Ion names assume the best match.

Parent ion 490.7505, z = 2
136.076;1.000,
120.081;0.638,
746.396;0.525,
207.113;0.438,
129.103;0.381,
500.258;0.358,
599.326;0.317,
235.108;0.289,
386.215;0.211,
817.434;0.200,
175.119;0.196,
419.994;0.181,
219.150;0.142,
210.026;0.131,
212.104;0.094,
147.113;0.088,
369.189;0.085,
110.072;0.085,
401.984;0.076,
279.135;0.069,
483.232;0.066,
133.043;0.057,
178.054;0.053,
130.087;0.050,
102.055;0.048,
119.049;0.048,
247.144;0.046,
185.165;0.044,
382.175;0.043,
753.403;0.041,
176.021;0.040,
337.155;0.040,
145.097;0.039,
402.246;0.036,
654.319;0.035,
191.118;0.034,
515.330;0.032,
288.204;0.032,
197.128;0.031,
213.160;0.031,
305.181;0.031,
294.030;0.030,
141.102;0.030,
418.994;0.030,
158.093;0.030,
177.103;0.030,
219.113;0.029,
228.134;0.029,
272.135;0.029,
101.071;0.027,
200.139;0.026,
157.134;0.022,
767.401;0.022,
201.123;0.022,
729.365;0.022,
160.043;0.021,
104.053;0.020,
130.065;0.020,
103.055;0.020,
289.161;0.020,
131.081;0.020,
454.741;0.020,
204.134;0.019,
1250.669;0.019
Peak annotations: 175.119 = y1+ +R, 289.161 = y2+ +N, 386.215 = y3+ +P, 500.258 = y4+ +N, 599.326 = y5+ +V, 746.396 = y6+ +F, 817.434 = y7+ +A, 235.108 = b2+ +YA, 382.175 = b3+ +F, 158.093 = y1-NH3+, 272.135 = y2-NH3+, 369.189 = y3-NH3+, 483.232 = y4-NH3+, 729.365 = y6-NH3+, 207.113 = a2+, 191.118 = AF-CO internal, 212.104 = NP internal, 219.113 = AF internal, 219.150 = FV-CO internal, 247.144 = FV internal, 120.081 = F immonium, 136.076 = Y immonium
Possible sequences:
- YAFVNPNR (0.99)
Error: -1.1 ppm; Bonds covered: 7 of 7; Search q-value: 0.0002; Observed mass: 979.486 Da

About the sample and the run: The digest was prepared with trypsin. MS instrument: Orbitrap Fusion. Fragments with a clear isotope pattern were recalculated as singly charged ions.